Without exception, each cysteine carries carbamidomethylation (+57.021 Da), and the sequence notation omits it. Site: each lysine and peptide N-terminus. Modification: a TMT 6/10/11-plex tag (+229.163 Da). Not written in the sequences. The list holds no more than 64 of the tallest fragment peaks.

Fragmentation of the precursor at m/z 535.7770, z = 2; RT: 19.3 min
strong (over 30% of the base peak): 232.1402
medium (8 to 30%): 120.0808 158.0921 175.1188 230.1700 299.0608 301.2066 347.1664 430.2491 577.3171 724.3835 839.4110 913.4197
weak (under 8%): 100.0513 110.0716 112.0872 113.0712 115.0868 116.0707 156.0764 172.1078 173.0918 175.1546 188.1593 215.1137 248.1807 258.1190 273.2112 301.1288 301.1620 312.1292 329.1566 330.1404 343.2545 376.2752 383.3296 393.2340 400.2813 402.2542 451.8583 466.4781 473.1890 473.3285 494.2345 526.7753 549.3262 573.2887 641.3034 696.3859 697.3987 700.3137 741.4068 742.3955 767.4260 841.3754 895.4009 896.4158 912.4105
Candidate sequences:
1. AEFFDGR (prob. 99%)
PTMs: only the fixed ones
Elemental formula: C46[13C]4H72N11[15N]O14
Intensity explained: 74%
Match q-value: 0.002
Species: Gallus gallus
Observed mass: 1069.539 Da
Assigned peaks: 112.0872 [Imm-R-NH3]; 120.0808 [Imm-F]; 158.0921 [y1-NH3]; 175.1188 [y1]; 215.1137 [y2-NH3]; 230.1700 [whole tag]; 232.1402 [y2]; 273.2112 [a1]; 301.2066 [b1]; 329.1566 [y3-H2O]; 330.1404 [y3-NH3]; 347.1664 [y3]; 402.2542 [a2]; 430.2491 [b2]; 494.2345 [y4]; 526.7753 [precursor-H2O++]; 549.3262 [a3]; 577.3171 [b3]; 641.3034 [y5]; 696.3859 [a4]; 724.3835 [b4]; 839.4110 [b5]

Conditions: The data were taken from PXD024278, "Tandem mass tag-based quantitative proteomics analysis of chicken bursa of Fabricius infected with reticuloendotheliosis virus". The sample under study is from Gallus gallus. Experimental condition: strain: specific-pathogen-free chicken; material: bursa of Fabricius; fraction: 8. Protease for the digest: trypsin. Run on Q Exactive Plus, fragmented with HCD.